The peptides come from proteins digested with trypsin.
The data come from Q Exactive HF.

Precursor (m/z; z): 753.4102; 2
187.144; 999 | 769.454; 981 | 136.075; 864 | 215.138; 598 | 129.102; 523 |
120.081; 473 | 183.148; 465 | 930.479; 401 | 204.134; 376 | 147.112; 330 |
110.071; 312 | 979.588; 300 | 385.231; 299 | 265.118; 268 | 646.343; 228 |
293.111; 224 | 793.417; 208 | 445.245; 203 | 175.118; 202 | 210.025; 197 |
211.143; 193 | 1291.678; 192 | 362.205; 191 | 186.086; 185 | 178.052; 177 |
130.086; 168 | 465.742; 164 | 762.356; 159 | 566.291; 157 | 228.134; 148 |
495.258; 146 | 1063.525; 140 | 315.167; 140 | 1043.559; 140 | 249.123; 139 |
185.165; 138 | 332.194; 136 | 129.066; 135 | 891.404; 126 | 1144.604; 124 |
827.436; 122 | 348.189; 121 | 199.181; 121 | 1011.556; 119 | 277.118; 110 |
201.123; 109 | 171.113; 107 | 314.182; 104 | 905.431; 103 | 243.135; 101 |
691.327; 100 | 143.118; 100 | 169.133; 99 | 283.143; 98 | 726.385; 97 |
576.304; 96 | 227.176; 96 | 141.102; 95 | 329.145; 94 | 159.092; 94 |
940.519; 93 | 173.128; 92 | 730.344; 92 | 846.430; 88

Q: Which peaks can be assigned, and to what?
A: y1 +K 147.112, y2 +G 204.134, y3 +Q 332.194, y4 +Y 495.258, y5 +A 566.291, y7 +NI 793.417, y8 +H 930.479, y8^2 465.742, y9 +I 1043.559, y10 +T 1144.604, y11 +F 1291.678, y11^2 646.343, b2 +TI 215.138, b3 +F 362.205, b7 827.436, b8 +I 940.519, b9 +A 1011.556, y1-H2O 129.102, y1-NH3 130.086, y3-H2O 314.182, y3-NH3 315.167, b4-H2O 445.245, a2 187.144, int. QG 186.086, int. NI 228.134, int. FT 249.123, int. IAY 348.189, imm(H) 110.071, imm(F) 120.081, imm(Y) 136.075

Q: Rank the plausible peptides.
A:
1. TIFTIHNIAYQGK	99%

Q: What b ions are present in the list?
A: b2, b3, b7, b8 and b9.

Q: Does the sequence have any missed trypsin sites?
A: None were missed.

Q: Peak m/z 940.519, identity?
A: The ion at m/z 940.519 is b8, corresponding to the first 8 residues (TIFTIHNI), charge 1+.

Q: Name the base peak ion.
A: At m/z 187.144: a2, corresponding to the first 2 residues (TI), charge 1+, minus CO.